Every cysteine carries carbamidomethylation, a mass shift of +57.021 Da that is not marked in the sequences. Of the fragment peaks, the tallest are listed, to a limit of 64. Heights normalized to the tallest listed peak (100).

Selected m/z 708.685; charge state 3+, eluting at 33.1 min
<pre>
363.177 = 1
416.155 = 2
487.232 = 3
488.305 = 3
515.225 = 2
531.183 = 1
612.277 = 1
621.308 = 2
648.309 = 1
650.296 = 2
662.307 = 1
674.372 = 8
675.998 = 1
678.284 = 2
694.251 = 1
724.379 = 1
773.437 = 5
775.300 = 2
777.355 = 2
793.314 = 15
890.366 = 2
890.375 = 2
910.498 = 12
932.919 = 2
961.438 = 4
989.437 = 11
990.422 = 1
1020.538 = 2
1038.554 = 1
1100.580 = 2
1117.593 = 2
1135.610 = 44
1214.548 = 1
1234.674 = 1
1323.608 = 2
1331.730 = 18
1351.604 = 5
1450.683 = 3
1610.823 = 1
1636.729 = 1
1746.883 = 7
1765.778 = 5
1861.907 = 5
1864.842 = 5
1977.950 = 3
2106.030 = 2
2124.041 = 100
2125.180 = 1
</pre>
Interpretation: VYDHYDPVPQHVADEVIK
Confidence: high
Chemical formula: C97H142N24O30 | Calculated mass: 2123.0324 Da | Matched intensity: 94% | Bonds covered: 15 of 17 | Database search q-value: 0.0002 | Source protein: Elongation factor G (fusA, B8H414) | Protein's organism: Caulobacter vibrioides | Observed mass: 2123.033 Da | Specificity: one end was not made by the enzyme | Stretches of unproven order: V1-Y2, A13-D14
Marked peaks: {"int. PQH": 363.177, "int. YDH": 416.155, "a4": 487.232, "y4": 488.305, "b4": 515.225, "int. DHYD": 531.183, "y16+++": 621.308, "int. PQHVAD": 648.309, "a5": 650.296, "y6": 674.372, "b5": 678.284, "y7": 773.437, "b6-H2O": 775.300, "b6": 793.314, "b7": 890.366, "y8": 910.498, "b16++": 932.919, "a8": 961.438, "b8": 989.437, "y9-H2O": 1020.538, "y9": 1038.554, "y10-H2O": 1117.593, "y10": 1135.610, "b10": 1214.548, "y11": 1234.674, "a11": 1323.608, "y12": 1331.730, "b11": 1351.604, "b12": 1450.683, "b14": 1636.729, "y15": 1746.883, "b15": 1765.778, "y16": 1861.907, "b16": 1864.842, "b17": 1977.950, "precursor": 2124.041}

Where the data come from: organism=Caulobacter vibrioides NA1000. Sample conditions: strain: NA1000; material: whole cells. The digest was prepared with trypsin. The mass spectrometer was timsTOF Pro.